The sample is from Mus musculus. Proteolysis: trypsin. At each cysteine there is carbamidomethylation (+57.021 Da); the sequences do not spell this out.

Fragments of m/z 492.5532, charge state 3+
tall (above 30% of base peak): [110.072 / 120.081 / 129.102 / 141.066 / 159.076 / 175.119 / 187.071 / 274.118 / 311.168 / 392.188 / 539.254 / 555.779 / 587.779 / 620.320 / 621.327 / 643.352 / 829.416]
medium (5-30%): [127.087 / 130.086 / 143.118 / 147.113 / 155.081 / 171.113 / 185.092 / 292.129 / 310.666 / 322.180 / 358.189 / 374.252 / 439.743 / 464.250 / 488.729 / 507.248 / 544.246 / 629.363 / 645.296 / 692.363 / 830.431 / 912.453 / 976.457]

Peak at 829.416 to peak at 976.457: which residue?
The interval measures 147.041 and matches methionine (M) with oxidation, residue mass 147.035.

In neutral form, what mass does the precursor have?
That works out to 1474.638 Da: (m/z − 1.00728) × 3.

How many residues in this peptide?
Residue count: 14.

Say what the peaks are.
175.12 → y1 +R
374.25 → y3 +KA
643.35 → y6 +GPD
322.18 → y6^2+
829.42 → y8 +GE
976.46 → y9 +M(+15.99)
488.73 → y9^2+
539.25 → y10^2+ +T
587.78 → y11^2+ +P
392.19 → y11^3+
645.30 → y12^2+ +D
187.07 → b2 +AD
912.45 → y9-64
555.78 → y11-64^2+
159.08 → a2

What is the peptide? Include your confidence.
ADDPTM(+15.99)GEGPDKAR
Probability correct: 0.99
Competing matches: nothing close